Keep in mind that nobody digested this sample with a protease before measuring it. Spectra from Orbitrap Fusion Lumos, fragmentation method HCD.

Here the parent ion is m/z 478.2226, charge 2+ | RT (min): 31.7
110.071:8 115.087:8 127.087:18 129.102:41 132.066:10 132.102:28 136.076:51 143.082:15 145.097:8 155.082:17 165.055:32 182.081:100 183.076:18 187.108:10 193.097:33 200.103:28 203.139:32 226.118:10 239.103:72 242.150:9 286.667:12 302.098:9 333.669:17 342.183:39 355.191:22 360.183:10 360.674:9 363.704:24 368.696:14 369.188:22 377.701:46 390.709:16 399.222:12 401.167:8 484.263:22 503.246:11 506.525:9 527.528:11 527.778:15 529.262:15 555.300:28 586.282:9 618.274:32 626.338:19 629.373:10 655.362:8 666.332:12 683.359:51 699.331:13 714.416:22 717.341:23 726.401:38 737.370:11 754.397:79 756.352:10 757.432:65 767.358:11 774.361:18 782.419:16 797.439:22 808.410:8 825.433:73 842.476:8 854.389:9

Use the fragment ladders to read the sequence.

The precursor m/z of 478.2226 at charge 2+ translates to a neutral mass of 954.431 Da.

The y series goes from the C-terminus, and its starting value is water plus a proton (19.018):
y1 182.081: +163.063 = Y
y2 239.103: +57.022 = G
y(n) 767.358: +528.255 = an unresolved gap
y(n) 854.389: +87.031 = S
Mass difference, last y ion to MH+: 101.05 = T

b series, read from the N-terminus, beginning at a proton (1.007):
b(n) 503.246: +502.239 = an unresolved gap
b(n) 618.274: +115.028 = D
b(n) 717.341: +99.067 = V
b(n) 774.361: +57.020 = G
From the final b ion to the full peptide (MH+, water subtracted): 163.07 = Y

b 503.246 plus y 767.358 differs from the neutral mass plus two protons by 314.16 = tentatively K + W, order unknown

These singly charged ions give only part of the sequence: TS<gap 314.16>DVGY.

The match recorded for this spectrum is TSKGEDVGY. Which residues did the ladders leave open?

The gap of 314.16 is KGE, calculated 314.159.
Calculated mass 954.429 Da; observed 954.431 Da.

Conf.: high, 99%
Annotation:
  182.08 y1
  239.10 y2
  136.08 immonium Y
  618.27 b6
  717.34 b7
  774.36 b8
  699.33 b7-H2O
  503.25 b5
  767.36 y7
  756.35 b8-H2O
  302.10 int GED
  854.39 y8
  401.17 int GEDV
Likely also present: AQQRAQAAL/2 at m/z 478.77, with y1 132.10, b2 200.10, y2 203.14, b4 484.26, b5 555.30, y6 629.37, b6 683.36, b7 754.40, y7 757.43, b8 825.43